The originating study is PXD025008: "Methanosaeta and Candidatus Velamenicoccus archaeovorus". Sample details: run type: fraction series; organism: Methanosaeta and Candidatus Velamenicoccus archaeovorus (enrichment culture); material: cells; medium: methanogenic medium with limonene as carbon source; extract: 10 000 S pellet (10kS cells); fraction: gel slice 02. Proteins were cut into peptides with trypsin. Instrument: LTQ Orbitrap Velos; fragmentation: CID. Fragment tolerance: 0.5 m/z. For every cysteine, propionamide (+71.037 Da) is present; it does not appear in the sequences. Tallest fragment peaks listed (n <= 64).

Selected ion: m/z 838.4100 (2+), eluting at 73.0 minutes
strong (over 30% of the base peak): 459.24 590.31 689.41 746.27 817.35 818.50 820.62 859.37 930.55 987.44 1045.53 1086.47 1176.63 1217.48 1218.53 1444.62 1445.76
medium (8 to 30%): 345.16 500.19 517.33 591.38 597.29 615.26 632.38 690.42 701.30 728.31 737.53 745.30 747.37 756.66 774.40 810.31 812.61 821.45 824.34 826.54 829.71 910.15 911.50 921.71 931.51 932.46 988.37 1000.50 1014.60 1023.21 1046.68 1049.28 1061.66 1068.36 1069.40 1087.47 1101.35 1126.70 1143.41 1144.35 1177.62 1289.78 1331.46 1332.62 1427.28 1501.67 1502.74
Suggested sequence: GEEALDMLQVMNIGR
Estimated confidence: very high, 99%
PTMs: none | Chemical formula: C69H118N20O24S2 | Precursor mass error: -0.9 ppm | Matched intensity: 67% | Bonds covered: 12 of 14 | Order not fixed by the main ion series: G1-E2, E3-A4
Identified fragments: y3 at 345.16, y4 at 459.24, b5 at 500.19, y5 at 590.31, y5 isotope at 591.38, b6-H2O at 597.29, b6 at 615.26, y6 at 689.41, y6 isotope at 690.42, b7-H2O at 728.31, y13(2+) at 745.30, b7 at 746.27, b7 isotope at 747.37, y7 at 817.35, y7 isotope at 818.50, b8 at 859.37, y8 at 930.55, y8 isotope at 931.51, b9 at 987.44, b9 isotope at 988.37, y9 at 1061.66, b10 at 1086.47, b10 isotope at 1087.47, y10 at 1176.63, y10 isotope at 1177.62, b11 at 1217.48, b11 isotope at 1218.53, y11 at 1289.78, b12 at 1331.46, b12 isotope at 1332.62, b13 at 1444.62, b13 isotope at 1445.76, b14 at 1501.67, b14 isotope at 1502.74